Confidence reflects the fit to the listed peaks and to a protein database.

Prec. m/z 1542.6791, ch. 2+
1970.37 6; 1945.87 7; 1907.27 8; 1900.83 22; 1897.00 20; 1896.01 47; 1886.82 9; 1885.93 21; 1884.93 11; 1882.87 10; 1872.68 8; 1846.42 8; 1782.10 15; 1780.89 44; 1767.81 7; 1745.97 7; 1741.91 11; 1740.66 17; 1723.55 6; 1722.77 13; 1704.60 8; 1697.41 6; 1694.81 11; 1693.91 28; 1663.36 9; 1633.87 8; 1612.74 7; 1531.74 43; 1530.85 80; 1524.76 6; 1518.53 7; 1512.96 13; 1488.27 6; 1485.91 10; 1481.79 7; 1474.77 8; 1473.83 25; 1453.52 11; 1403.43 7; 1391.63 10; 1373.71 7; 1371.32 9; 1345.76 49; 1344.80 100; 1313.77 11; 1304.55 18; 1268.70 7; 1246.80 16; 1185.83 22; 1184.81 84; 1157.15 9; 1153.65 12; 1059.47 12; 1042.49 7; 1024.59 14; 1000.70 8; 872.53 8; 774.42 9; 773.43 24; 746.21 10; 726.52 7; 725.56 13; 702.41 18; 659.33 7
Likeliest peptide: TSGQASYSMEFDSYGEC[Carbamidomethyl]PTNVAEEIIAK (90%)
Formula: C131H198N32O50S2 | Theoretical neutral mass: 3083.3376 Da | Precursor error: +2.0 ppm | Bonds covered: 11 of 27 | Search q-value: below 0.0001 | Precursor neutral mass: 3083.344 Da | Stretches of unproven order: T1-E10, P18-N20, E23-K28
Fragment assignments: 702.41 [y6], 773.43 [y7], 774.42 [y7 isotope], 872.53 [y8], 1024.59 [b10-H2O], 1042.49 [b10], 1184.81 [y11], 1185.83 [y11 isotope], 1304.55 [b12], 1344.80 [y12], 1345.76 [y12 isotope], 1373.71 [b13-H2O], 1391.63 [b13], 1473.83 [y13], 1474.77 [y13 isotope], 1530.85 [y14], 1531.74 [y14 isotope], 1693.91 [y15], 1694.81 [y15 isotope], 1722.77 [b16-H2O], 1740.66 [b16], 1780.89 [y16], 1882.87 [b17-H2O], 1896.01 [y17], 1897.00 [y17 isotope], 1900.83 [b17]

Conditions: Derived from Cutibacterium granulosum DSM 20700. Digest: trypsin. Tandem mass spectra were obtained on Orbitrap Fusion Lumos by means of CID fragmentation. The fragment scans are low resolution (about ±0.5 m/z).